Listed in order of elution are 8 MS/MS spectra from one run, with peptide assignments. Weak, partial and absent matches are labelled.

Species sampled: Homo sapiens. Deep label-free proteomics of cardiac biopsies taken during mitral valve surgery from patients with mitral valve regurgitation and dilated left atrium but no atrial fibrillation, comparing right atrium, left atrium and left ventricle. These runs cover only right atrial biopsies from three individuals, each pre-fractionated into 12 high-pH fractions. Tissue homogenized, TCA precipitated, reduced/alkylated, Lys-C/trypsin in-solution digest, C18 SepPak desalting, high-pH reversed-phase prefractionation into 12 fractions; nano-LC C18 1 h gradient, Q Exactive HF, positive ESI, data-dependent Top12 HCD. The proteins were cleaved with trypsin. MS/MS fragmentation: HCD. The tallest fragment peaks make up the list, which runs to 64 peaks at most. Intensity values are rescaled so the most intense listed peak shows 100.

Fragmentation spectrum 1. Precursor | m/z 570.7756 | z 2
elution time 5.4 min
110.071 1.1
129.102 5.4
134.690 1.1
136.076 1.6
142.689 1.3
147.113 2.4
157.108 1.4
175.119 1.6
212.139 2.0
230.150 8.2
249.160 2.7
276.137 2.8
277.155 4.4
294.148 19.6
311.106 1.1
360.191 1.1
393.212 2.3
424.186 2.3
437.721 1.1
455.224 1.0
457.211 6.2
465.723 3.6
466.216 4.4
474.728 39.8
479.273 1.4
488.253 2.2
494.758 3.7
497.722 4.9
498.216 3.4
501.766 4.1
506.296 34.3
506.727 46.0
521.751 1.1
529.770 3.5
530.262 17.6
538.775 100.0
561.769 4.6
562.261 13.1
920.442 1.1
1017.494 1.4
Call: RMMM[+15.9949]QSGRK (confidence 0.30); else RMM[+15.9949]MQSGRK (confidence 0.20); else RM[+15.9949]MMQSGRK (confidence 0.10); else something unlisted (confidence 0.40)
Ion assignments (first sequence): {"y(1)": 147.113, "b(8)++": 497.722, "y(1)-H2O": 129.102, "y(8)-CH4SO": 920.442, "precursor-CH4SO++": 538.775, "precursor-H2O++": 561.769, "precursor-NH3++": 562.261}

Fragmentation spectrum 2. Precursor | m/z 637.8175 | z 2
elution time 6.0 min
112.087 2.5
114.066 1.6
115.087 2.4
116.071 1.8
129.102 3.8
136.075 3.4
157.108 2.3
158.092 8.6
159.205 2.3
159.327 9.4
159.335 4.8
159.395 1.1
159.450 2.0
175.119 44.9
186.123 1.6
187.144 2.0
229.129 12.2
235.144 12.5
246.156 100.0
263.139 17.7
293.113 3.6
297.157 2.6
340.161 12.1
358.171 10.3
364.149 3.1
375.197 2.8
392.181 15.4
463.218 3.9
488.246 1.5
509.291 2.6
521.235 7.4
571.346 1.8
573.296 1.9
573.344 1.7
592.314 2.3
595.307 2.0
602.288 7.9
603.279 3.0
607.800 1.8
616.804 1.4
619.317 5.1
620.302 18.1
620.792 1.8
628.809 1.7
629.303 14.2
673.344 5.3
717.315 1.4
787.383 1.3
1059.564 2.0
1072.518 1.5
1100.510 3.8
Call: KLC[+57.0215]RDNPSER (confidence 0.90)
Molecular formula: C50H87N19O18S
Bond coverage: 4 of 9
Protein: cGMP-dependent protein kinase 1 (PRKG1, Q13976)
Residues: 593-602
Order not shown by the fragments: K1-R4, P7-E9
Ion assignments: {"y(1)": 175.119, "y(4)": 488.246, "y(5)": 602.288, "y(6)": 717.315, "b(5)": 673.344, "b(6)": 787.383, "b(9)": 1100.510, "y(1)-H2O": 157.108, "y(1)-NH3": 158.092, "a(9)": 1072.518, "precursor-H2O++": 628.809, "precursor-NH3++": 629.303, "immonium R-NH3": 112.087}

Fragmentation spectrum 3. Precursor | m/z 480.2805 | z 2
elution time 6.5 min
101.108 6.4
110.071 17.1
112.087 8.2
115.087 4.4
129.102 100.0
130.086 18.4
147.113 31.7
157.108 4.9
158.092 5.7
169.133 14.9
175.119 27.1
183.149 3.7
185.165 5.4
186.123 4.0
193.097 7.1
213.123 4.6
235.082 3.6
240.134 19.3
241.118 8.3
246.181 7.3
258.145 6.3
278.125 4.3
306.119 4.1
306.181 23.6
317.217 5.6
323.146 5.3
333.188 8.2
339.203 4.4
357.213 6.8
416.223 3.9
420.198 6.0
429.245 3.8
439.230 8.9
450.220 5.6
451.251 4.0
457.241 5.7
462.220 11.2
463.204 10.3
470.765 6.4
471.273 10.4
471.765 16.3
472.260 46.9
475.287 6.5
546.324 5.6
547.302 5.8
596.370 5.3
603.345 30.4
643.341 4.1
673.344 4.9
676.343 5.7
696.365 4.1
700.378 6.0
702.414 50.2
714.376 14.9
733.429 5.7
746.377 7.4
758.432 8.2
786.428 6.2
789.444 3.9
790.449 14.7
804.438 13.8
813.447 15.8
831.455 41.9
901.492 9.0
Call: KEVGAGTAVK (confidence 0.99)
Molecular formula: C41H74N12O14
Bond coverage: 8 of 9
Protein: Nebulette (NEBL, O76041)
Residues: 597-606
Order not shown by the fragments: G6-T7
Ion assignments: {"y(1)": 147.113, "y(2)": 246.181, "y(3)": 317.217, "y(5)": 475.287, "y(6)": 546.324, "y(7)": 603.345, "y(8)": 702.414, "y(9)": 831.455, "b(2)": 258.145, "b(3)": 357.213, "b(7)": 643.341, "b(8)": 714.376, "b(9)": 813.447, "y(1)-H2O": 129.102, "y(1)-NH3": 130.086, "b(2)-H2O": 240.134, "b(2)-NH3": 241.118, "b(3)-H2O": 339.203, "b(8)-H2O": 696.365, "a(1)": 101.108, "precursor-H2O++": 471.273, "precursor-NH3++": 471.765}

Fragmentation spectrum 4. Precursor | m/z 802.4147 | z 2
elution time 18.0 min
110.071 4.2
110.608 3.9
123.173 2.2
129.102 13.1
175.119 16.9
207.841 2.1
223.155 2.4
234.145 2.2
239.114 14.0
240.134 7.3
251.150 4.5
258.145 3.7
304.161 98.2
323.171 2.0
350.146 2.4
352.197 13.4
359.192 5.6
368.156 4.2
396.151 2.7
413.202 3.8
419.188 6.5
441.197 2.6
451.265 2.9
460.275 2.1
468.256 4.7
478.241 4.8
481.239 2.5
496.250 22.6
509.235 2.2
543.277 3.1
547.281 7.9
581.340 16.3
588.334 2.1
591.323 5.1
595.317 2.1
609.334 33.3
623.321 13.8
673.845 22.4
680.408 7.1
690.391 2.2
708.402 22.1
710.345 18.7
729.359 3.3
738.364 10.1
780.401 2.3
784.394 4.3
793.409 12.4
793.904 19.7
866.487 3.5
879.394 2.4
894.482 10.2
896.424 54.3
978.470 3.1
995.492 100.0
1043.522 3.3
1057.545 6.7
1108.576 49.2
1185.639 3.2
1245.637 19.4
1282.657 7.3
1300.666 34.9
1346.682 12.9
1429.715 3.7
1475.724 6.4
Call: KETHIVWYKDER (confidence 0.99)
Molecular formula: C73H110N20O21
Bond coverage: 11 of 11
Protein: Myomesin-1 (MYOM1, P52179)
Residues: 1385-1396
Order not shown by the fragments: none
Ion assignments: {"y(1)": 175.119, "y(2)": 304.161, "y(3)": 419.188, "y(4)": 547.281, "y(5)": 710.345, "y(6)": 896.424, "y(7)": 995.492, "y(8)": 1108.576, "y(9)": 1245.637, "y(9)++": 623.321, "y(10)": 1346.682, "y(10)++": 673.845, "y(11)": 1475.724, "y(11)++": 738.364, "b(2)": 258.145, "b(3)": 359.192, "b(4)": 496.250, "b(5)": 609.334, "b(6)": 708.402, "b(7)": 894.482, "b(8)": 1057.545, "b(9)": 1185.639, "b(10)": 1300.666, "b(11)": 1429.715, "y(6)-NH3": 879.394, "y(7)-NH3": 978.470, "y(11)-H2O++": 729.359, "b(2)-H2O": 240.134, "b(4)-H2O": 478.241, "b(5)-H2O": 591.323, "b(6)-H2O": 690.391, "b(10)-H2O": 1282.657, "a(4)": 468.256, "a(5)": 581.340, "a(6)": 680.408, "a(7)": 866.487, "precursor-H2O++": 793.409, "precursor-NH3++": 793.904, "int. HI-CO": 223.155, "int. TH": 239.114, "int. HI": 251.150, "int. ETH-H2O": 350.146, "int. THI": 352.197, "int. ETH": 368.156, "int. THIV": 451.265, "int. ETHI": 481.239, "immonium H": 110.071}

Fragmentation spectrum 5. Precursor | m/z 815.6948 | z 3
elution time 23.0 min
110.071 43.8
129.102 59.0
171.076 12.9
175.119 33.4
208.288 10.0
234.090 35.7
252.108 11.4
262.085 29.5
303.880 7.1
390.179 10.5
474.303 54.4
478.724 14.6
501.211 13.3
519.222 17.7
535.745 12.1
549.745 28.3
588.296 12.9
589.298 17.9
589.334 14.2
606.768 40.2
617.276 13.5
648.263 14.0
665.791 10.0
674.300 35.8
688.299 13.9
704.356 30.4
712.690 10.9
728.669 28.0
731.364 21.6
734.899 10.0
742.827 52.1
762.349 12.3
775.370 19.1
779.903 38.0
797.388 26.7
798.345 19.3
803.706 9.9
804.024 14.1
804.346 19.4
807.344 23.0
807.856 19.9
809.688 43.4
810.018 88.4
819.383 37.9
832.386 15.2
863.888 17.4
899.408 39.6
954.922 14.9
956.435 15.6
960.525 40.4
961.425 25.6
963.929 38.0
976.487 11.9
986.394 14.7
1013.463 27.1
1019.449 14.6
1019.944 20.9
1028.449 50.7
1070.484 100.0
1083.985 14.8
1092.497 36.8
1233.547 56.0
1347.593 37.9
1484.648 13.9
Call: C[+57.0215]TKEEAIEHNYGGHDDDLSVR (confidence 0.99)
Molecular formula: C100H153N31O39S
Bond coverage: 18 of 20
Protein: Ubiquitin carboxyl-terminal hydrolase 7 (USP7, Q93009)
Residues: 488-508
Order not shown by the fragments: L18-V20
Ion assignments: {"y(1)": 175.119, "y(4)": 474.303, "y(5)": 589.334, "y(6)": 704.356, "y(7)": 819.383, "y(8)": 956.435, "y(8)++": 478.724, "y(9)": 1013.463, "y(10)": 1070.484, "y(10)++": 535.745, "y(11)": 1233.547, "y(11)++": 617.276, "y(12)": 1347.593, "y(12)++": 674.300, "y(13)": 1484.648, "y(13)++": 742.827, "y(14)++": 807.344, "y(15)++": 863.888, "y(16)++": 899.408, "y(17)++": 963.929, "y(18)++": 1028.449, "y(19)++": 1092.497, "y(19)+++": 728.669, "y(20)+++": 762.349, "b(2)": 262.085, "b(3)": 390.179, "b(4)": 519.222, "b(5)": 648.263, "b(7)": 832.386, "b(8)": 961.425, "b(9)++": 549.745, "b(10)++": 606.768, "b(11)++": 688.299, "b(17)++": 986.394, "y(12)-NH3++": 665.791, "y(14)-H2O++": 798.345, "y(17)-H2O++": 954.922, "y(18)-H2O++": 1019.449, "y(18)-NH3++": 1019.944, "y(19)-NH3++": 1083.985, "b(4)-H2O": 501.211, "a(2)": 234.090, "precursor-H2O+++": 809.688, "precursor-NH3+++": 810.018, "int. HN": 252.108, "immonium H": 110.071}

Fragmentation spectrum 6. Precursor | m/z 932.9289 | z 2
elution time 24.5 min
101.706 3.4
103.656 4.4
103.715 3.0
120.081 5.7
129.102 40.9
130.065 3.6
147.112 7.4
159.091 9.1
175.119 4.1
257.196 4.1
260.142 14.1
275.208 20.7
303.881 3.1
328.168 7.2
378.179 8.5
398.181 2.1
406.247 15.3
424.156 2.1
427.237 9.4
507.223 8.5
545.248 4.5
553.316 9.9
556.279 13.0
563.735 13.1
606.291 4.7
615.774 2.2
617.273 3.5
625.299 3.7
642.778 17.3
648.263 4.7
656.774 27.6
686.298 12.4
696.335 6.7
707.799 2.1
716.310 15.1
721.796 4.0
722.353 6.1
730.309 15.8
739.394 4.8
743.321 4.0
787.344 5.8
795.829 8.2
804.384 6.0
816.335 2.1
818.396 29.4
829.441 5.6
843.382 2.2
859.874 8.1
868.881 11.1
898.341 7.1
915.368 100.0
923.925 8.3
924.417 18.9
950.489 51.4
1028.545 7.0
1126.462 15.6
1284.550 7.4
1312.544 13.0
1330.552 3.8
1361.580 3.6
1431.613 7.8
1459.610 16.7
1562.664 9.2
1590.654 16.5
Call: NDGHYRGDPNWFMKK (confidence 0.99)
Molecular formula: C83H117N25O23S
Bond coverage: 9 of 14
Protein: Transgelin (TAGLN, Q01995)
Residues: 141-155
Order not shown by the fragments: N1-D2, G3-H4, Y5-R6, G7-D8, P9-N10
Ion assignments: {"y(1)": 147.112, "y(2)": 275.208, "y(3)": 406.247, "y(4)": 553.316, "y(5)": 739.394, "y(7)": 950.489, "y(13)++": 818.396, "b(4)": 424.156, "b(6)": 743.321, "b(8)": 915.368, "b(10)": 1126.462, "b(10)++": 563.735, "b(11)": 1312.544, "b(11)++": 656.774, "b(12)": 1459.610, "b(12)++": 730.309, "b(13)": 1590.654, "b(13)++": 795.829, "b(14)++": 859.874, "y(1)-H2O": 129.102, "y(2)-H2O": 257.196, "b(8)-NH3": 898.341, "b(11)-NH3++": 648.263, "b(12)-NH3++": 721.796, "a(11)": 1284.550, "a(12)": 1431.613, "a(13)": 1562.664, "precursor-H2O++": 923.925, "precursor-NH3++": 924.417, "int. MK": 260.142, "int. PNW": 398.181, "int. PNWF": 545.248, "int. PNWFMK": 804.384, "immonium F": 120.081, "immonium W": 159.091}

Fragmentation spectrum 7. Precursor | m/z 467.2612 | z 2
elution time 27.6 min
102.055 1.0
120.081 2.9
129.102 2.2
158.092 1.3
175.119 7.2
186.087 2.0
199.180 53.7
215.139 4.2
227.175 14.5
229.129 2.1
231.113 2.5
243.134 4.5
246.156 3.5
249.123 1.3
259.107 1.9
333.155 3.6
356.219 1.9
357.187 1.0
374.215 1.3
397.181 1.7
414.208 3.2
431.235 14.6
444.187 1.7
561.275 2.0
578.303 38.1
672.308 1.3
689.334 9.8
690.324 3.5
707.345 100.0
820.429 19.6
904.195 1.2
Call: IIEFGQAR (confidence 0.99)
Molecular formula: C42H68N12O12
Bond coverage: 7 of 7
Protein: Titin (TTN, Q8WZ42)
Residues: 32316-32323
Order not shown by the fragments: none
Ion assignments: {"y(1)": 175.119, "y(2)": 246.156, "y(3)": 374.215, "y(4)": 431.235, "y(5)": 578.303, "y(6)": 707.345, "y(7)": 820.429, "b(2)": 227.175, "b(3)": 356.219, "y(1)-NH3": 158.092, "y(2)-NH3": 229.129, "y(3)-NH3": 357.187, "y(4)-NH3": 414.208, "y(5)-NH3": 561.275, "y(6)-H2O": 689.334, "y(6)-NH3": 690.324, "a(2)": 199.180, "int. GQ": 186.087, "int. IE-CO": 215.139, "int. IE": 243.134, "int. FGQ": 333.155, "immonium E": 102.055, "immonium F": 120.081}

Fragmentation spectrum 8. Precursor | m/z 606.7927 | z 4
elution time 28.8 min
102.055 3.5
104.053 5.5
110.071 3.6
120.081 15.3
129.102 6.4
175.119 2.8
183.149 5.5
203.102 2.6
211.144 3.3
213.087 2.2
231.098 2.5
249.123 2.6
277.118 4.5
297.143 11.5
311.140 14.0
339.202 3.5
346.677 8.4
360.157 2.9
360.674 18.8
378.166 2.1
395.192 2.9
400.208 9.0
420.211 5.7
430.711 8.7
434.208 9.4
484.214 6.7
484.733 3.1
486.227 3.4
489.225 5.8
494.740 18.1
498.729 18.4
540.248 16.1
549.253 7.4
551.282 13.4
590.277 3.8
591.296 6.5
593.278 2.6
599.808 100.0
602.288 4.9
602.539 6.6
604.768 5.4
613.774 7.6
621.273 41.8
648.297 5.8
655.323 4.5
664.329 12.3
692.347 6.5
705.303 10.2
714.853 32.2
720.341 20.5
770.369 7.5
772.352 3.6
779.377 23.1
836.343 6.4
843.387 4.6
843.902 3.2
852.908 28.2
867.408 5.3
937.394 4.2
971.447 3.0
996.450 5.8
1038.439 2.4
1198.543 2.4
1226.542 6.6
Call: [-17.0265]-QTDRHVFETEPLQASGRPC[+57.0215]GR (confidence 0.99)
Molecular formula: C101H158N34O34S
Bond coverage: 14 of 20
Protein: Xin actin-binding repeat-containing protein 1 (XIRP1, Q702N8)
Residues: 657-677
Order not shown by the fragments: Q1-T2, D3-R4, S15-R17, P18-G20
Ion assignments: {"y(1)": 175.119, "y(4)": 489.225, "y(7)++": 395.192, "y(8)++": 430.711, "y(9)++": 494.740, "y(10)++": 551.282, "y(11)++": 599.808, "y(11)+++": 400.208, "y(12)++": 664.329, "y(13)++": 714.853, "y(14)++": 779.377, "y(15)++": 852.908, "b(2)": 213.087, "b(4)": 484.214, "b(5)": 621.273, "b(5)++": 311.140, "b(6)": 720.341, "b(6)++": 360.674, "b(7)": 867.408, "b(7)++": 434.208, "b(8)": 996.450, "b(8)++": 498.729, "b(9)++": 549.253, "b(10)": 1226.542, "b(10)++": 613.774, "y(7)-NH3": 772.352, "y(8)-NH3": 843.387, "y(9)-NH3": 971.447, "y(9)-NH3++": 486.227, "y(11)-NH3++": 591.296, "y(12)-H2O++": 655.323, "y(14)-H2O++": 770.369, "y(15)-H2O++": 843.902, "b(9)-H2O++": 540.248, "b(10)-H2O++": 604.768, "a(5)": 593.278, "a(6)": 692.347, "a(10)": 1198.543, "precursor-H2O++++": 602.288, "precursor-NH3++++": 602.539, "int. PL-CO": 183.149, "int. ET-CO": 203.102, "int. PL": 211.144, "int. ET": 231.098, "int. FE-CO": 249.123, "int. FE": 277.118, "int. PLQ": 339.202, "int. FET-H2O": 360.157, "int. FET": 378.166, "immonium E": 102.055, "immonium H": 110.071, "immonium F": 120.081}
Probably mixed in: KQEDFMTTMDANEEK/3 at m/z 606.26, with y(5) 590.277, b(5) 648.297, y(6) 705.303, y(7) 836.343, y(8) 937.394, y(9) 1038.439